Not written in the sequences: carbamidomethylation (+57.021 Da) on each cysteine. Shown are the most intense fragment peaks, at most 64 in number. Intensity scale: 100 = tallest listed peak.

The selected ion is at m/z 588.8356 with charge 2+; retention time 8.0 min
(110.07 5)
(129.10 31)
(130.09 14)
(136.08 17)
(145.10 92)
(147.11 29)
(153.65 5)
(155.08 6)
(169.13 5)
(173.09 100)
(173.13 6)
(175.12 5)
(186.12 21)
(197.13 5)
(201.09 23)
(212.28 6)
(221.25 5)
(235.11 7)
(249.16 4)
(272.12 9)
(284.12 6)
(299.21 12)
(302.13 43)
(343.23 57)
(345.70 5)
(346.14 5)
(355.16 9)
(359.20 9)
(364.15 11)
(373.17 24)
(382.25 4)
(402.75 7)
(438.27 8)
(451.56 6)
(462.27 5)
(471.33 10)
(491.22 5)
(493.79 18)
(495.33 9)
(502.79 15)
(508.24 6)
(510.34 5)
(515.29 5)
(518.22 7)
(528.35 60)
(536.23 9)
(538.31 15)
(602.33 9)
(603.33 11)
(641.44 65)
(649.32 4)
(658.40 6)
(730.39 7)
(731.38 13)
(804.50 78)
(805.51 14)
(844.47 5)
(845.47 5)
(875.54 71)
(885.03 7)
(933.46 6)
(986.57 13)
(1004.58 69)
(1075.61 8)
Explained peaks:
147.11 → y1+ +K
343.23 → y3+ +PV
471.33 → y4+ +K
528.35 → y5+ +G
641.44 → y6+ +L
804.50 → y7+ +Y
402.75 → y7++
875.54 → y8+ +A
438.27 → y8++
1004.58 → y9+ +E
502.79 → y9++
1075.61 → y10+ +A
538.31 → y10++
173.09 → b2+ +TA
302.13 → b3+ +E
373.17 → b4+ +A
536.23 → b5+ +Y
649.32 → b6+ +L
129.10 → y1-H2O+
130.09 → y1-NH3+
986.57 → y9-H2O+
493.79 → y9-H2O++
155.08 → b2-H2O+
284.12 → b3-H2O+
355.16 → b4-H2O+
518.22 → b5-H2O+
145.10 → a2+
508.24 → a5+
169.13 → internal PV-CO
186.12 → internal GK
197.13 → internal PV
201.09 → internal AE
235.11 → internal AY
272.12 → internal AEA
299.21 → internal LGK
346.14 → internal EAY-H2O
364.15 → internal EAY
382.25 → internal GKPV
462.27 → internal YLGK
136.08 → Y immonium
First choice: TAEAYLGKPVK
Confidence: firm, 99%
Next best: none found
Modified residues: none | Chemical formula: C54H89N13O16 | Theoretical neutral mass: 1175.6550 Da | Mass error: +1.4 ppm | Intensity explained: 86% | Backbone bonds with an ion: 9 of 10 | Protein's organism: Saccharomyces cerevisiae | Precursor neutral mass: 1175.657 Da | Residues the ladder does not order: P9-V10

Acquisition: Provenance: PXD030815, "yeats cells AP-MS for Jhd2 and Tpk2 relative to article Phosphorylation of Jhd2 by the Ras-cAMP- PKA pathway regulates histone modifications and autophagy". The biological material was derived from Saccharomyces cerevisiae. Conditions of this sample: material: affinity-purified protein complexes from cell lysate; medium: YPD rich medium; time: grown to OD600 1.0; extract: anti-FLAG or IgG bead affinity purification, on-bead trypsin digest. Enzymatic digestion was performed using trypsin. How were the spectra acquired? On Q Exactive HF, using HCD.